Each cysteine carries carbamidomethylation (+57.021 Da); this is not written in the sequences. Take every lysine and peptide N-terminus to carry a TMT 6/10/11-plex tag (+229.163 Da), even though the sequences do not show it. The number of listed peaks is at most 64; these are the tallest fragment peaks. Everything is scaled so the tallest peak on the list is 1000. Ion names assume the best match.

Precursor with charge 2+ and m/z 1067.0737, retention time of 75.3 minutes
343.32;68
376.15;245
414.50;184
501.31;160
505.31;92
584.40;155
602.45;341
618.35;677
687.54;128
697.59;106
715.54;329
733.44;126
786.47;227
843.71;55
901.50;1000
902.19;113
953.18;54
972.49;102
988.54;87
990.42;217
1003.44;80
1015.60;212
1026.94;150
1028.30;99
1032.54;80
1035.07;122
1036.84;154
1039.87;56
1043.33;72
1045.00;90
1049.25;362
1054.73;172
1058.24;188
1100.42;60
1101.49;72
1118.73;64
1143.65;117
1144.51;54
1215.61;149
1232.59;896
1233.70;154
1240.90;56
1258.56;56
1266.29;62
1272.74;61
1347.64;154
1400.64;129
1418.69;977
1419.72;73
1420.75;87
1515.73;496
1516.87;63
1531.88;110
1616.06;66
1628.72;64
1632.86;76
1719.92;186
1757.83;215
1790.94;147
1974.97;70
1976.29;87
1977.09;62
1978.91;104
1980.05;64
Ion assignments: {"y1 +K": 376.15, "y2 +E": 505.31, "y3 +L": 618.35, "y4 +D": 733.44, "y6 +EQ": 990.42, "y7 +Q": 1118.73, "y8 +N": 1232.59, "y9 +D": 1347.64, "y10 +A": 1418.69, "y11 +I": 1531.88, "y12 +T": 1632.86, "y13 +S": 1719.92, "y14 +A": 1790.94, "b1 +L": 343.32, "b3 +AS": 501.31, "b4 +T": 602.45, "b5 +I": 715.54, "b6 +A": 786.47, "b7 +D": 901.50, "b8 +N": 1015.60, "b9 +Q": 1143.65, "b10 +E": 1272.74, "b12 +QD": 1515.73, "b13 +L": 1628.72, "b14 +E": 1757.83, "y6-H2O": 972.49, "y7-H2O": 1100.42, "y7-NH3": 1101.49, "y8-NH3": 1215.61, "b4-H2O": 584.40, "a5": 687.54, "b11 or y10-H2O": 1400.64, "parent-H2O²⁺": 1058.24, "b9 iso1": 1144.51, "y8 iso1": 1233.70, "y10 iso1": 1419.72, "b12 iso1": 1516.87}
Possible sequences: {"LASTIADNQEQDLEK": 0.99}
Modifications: only the fixed ones
Precursor error: -1.8 ppm
Intensity explained: 76%
Bond coverage: 14 of 14
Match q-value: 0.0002
From protein: Sperm-associated antigen 5 (SPAG5, Q96R06)
Protein's organism: Homo sapiens
Measured neutral mass: 2132.133 Da

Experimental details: Sample species: Homo sapiens. Sample conditions: fraction: 17. Digested with trypsin. The fragmentation method was CID, and the measurements were made on Orbitrap Fusion Lumos. Fragment tolerance: 0.5 m/z.